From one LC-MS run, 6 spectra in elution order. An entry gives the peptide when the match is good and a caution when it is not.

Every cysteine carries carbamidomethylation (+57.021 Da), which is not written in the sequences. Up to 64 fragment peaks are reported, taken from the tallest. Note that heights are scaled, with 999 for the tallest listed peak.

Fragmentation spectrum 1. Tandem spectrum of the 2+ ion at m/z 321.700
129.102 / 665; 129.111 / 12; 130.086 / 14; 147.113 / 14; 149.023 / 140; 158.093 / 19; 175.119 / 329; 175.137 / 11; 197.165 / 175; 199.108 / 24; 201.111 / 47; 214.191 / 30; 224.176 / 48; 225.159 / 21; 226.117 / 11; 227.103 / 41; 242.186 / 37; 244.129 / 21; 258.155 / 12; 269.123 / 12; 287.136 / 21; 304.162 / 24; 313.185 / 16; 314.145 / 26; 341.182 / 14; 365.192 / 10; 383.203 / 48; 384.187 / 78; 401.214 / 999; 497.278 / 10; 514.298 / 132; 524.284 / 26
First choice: KPAGAAK 25%
Peak labels:
- y1-H2O, 129.10
- y6, 514.30
- precursor-NH3++, 313.19
- y1, 147.11
- y1-NH3, 130.09
- y6-NH3, 497.28

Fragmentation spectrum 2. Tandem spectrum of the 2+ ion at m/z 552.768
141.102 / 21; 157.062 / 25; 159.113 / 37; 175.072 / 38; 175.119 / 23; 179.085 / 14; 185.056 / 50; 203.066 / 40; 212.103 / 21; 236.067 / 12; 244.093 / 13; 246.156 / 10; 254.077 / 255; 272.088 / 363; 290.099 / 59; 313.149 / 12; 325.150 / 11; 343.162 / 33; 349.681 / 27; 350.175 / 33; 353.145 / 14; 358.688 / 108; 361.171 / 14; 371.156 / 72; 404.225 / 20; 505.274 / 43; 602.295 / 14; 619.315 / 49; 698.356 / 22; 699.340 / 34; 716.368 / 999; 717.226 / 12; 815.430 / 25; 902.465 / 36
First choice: DSSVPNTGTAR 99%
Bonds covered: 8 of 10
Protein's organism: Homo sapiens
Peak labels:
- y7, 716.37
- b3-H2O, 272.09
- y7++, 358.69
- b4-H2O, 371.16
- b3, 290.10
- b2-H2O, 185.06
- y6, 619.32
- y5, 505.27
- b2, 203.07
- a2, 175.07
- y9, 902.47
- y7-NH3, 699.34
- y7-NH3++, 350.18
- y7-H2O++, 349.68
- y8, 815.43
- y1, 175.12
- y7-H2O, 698.36
- internal PN, 212.10
- y4, 404.23
- y6-NH3, 602.30
- internal PNT, 313.15
- y2, 246.16

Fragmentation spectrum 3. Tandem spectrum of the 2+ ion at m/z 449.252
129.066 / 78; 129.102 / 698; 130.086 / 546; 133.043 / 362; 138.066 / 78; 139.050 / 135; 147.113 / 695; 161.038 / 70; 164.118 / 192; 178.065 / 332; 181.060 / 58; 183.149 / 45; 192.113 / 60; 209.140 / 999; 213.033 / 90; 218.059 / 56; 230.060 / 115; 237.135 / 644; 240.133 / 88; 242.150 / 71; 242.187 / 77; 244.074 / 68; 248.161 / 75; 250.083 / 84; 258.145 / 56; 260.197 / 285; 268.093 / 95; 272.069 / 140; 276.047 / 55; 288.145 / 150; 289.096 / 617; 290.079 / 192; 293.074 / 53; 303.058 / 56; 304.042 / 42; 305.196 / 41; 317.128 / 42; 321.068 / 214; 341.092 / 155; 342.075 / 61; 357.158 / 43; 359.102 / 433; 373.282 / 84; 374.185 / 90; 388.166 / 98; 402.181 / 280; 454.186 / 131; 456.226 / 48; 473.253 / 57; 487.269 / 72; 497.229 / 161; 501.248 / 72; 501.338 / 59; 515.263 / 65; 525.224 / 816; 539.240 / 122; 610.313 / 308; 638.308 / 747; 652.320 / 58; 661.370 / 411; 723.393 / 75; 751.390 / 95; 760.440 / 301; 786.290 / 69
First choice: HVCGALLK 99%
Bonds covered: 7 of 7
Protein's organism: Homo sapiens
Peak labels:
- a2, 209.14
- b5, 525.22
- b6, 638.31
- y1-H2O, 129.10
- y1, 147.11
- b2, 237.14
- internal CGA, 289.10
- y1-NH3, 130.09
- y6, 661.37
- Imm-C(cam), 133.04
- a6, 610.31
- y7, 760.44
- y2, 260.20
- internal CGAL, 402.18
- a5, 497.23
- b4, 454.19
- internal VCGA, 388.17
- b7, 751.39
- y3, 373.28
- internal GA, 129.07
- y2-H2O, 242.19
- a7, 723.39
- internal GAL, 242.15
- y5, 501.34
- internal CG, 218.06
- internal VCG, 317.13

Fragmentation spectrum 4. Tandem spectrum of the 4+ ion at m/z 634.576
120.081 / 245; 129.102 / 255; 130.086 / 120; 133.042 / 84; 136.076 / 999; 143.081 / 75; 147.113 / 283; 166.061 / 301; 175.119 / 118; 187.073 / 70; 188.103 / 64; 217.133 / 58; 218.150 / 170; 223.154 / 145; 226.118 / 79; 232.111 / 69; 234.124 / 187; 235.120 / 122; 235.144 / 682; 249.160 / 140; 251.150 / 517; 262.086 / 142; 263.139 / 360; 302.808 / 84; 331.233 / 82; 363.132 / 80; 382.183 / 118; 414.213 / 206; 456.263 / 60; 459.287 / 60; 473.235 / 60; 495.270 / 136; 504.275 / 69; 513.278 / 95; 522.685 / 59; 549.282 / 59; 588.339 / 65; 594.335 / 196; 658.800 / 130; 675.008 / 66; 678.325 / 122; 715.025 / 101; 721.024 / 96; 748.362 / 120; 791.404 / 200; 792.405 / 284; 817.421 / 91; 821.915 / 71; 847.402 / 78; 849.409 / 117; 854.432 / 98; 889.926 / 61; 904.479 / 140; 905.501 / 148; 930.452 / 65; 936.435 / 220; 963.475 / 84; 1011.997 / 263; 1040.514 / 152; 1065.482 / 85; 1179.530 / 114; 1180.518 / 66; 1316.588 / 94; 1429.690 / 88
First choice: VYIHPFHLVIHNESTCEQLAK 99%
Bonds covered: 16 of 20
Protein's organism: Homo sapiens
Peak labels:
- Imm-Y, 136.08
- a2, 235.14
- internal IH, 251.15
- b2, 263.14
- y1, 147.11
- y17++, 1012.00
- y1-H2O, 129.10
- Imm-F, 120.08
- y8, 936.44
- internal YIH, 414.21
- b13-H2O++, 791.40
- internal PFHLV, 594.34
- y2, 218.15
- internal IH-CO, 223.15
- internal TC, 262.09
- b4-H2O, 495.27
- y11++, 658.80
- internal HP, 235.12
- y1-NH3, 130.09
- y6, 748.36
- y7, 849.41
- y10, 1179.53
- b4, 513.28
- y11, 1316.59
- y12, 1429.69
- y9, 1065.48
- Imm-C(cam), 133.04
- y16++, 963.48
- y3, 331.23
- b8++, 504.28
- y17+++, 675.01
- y5, 588.34
- y4, 459.29

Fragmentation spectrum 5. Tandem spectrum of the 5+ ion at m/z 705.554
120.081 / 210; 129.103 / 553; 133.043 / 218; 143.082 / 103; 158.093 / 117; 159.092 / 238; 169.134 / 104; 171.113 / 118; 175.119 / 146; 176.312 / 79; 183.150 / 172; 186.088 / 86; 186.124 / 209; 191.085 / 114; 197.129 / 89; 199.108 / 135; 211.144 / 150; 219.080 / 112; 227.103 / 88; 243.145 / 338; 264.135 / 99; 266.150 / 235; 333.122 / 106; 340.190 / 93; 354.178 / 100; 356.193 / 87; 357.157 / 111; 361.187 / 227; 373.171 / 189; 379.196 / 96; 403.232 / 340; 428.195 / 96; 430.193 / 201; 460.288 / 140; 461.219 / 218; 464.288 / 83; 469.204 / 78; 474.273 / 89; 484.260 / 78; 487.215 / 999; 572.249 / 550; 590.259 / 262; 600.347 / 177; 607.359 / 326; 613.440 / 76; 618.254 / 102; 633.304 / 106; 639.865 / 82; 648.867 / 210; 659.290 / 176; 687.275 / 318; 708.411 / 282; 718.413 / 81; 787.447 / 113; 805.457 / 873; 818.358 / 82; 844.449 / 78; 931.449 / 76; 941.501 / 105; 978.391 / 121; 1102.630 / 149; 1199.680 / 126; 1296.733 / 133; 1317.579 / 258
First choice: CTEEGKWSPELPVCAPIICPPPSIPTFATLR 90%
Bonds covered: 10 of 30
Protein's organism: Homo sapiens
Peak labels:
- y7, 805.46
- y7++, 403.23
- y5, 607.36
- b6-H2O, 687.28
- y6, 708.41
- b11, 1317.58
- Imm-W, 159.09
- a1, 133.04
- Imm-F, 120.08
- y12++, 648.87
- y3-H2O++, 186.12
- y11++, 600.35
- b11++, 659.29
- internal LP-CO, 183.15
- internal LP, 211.14
- y10, 1102.63
- y1, 175.12
- y4, 460.29
- internal PT, 199.11
- y12, 1296.73
- y11, 1199.68
- b8, 978.39
- internal PT-CO, 171.11
- y1-NH3, 158.09
- y7-H2O, 787.45
- internal PVC, 357.16
- internal PV-CO, 169.13
- internal PPPS, 379.20
- internal PVCA, 428.20
- internal PEL, 340.19
- internal PV, 197.13
- internal PE, 227.10
- y12-H2O++, 639.87
- internal PIIC, 484.26

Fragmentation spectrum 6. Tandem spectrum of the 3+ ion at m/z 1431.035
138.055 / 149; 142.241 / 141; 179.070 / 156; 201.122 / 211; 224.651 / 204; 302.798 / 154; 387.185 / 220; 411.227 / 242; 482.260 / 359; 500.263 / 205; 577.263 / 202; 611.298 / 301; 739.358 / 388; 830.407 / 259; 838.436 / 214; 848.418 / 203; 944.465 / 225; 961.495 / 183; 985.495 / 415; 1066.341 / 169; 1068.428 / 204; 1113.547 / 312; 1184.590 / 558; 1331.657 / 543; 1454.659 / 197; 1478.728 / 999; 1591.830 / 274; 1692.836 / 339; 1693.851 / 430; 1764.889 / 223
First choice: NEYGIASILDSYQCTAEISLADLATIFFAQFVQEATYK 90%
Bonds covered: 16 of 37
Protein's organism: Homo sapiens
Peak labels:
- y12, 1478.73
- y10, 1184.59
- y11, 1331.66
- y14 iso1, 1693.85
- y8, 985.50
- y6, 739.36
- y4, 482.26
- y14, 1692.84
- y9, 1113.55
- y5, 611.30
- y13, 1591.83
- b8-H2O, 830.41
- y3, 411.23
- b9-NH3, 944.47
- internal SLAD, 387.19
- y7, 838.44
- internal SI, 201.12
- b8, 848.42
- b5, 577.26
- b13, 1454.66
- b9, 961.50

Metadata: organism=Homo sapiens. Sample details: material: cord blood serum; clinical group: HLA-conferred type 1 diabetes risk; time: birth. The digesting enzyme was trypsin. Instrument: Q Exactive HF, HCD.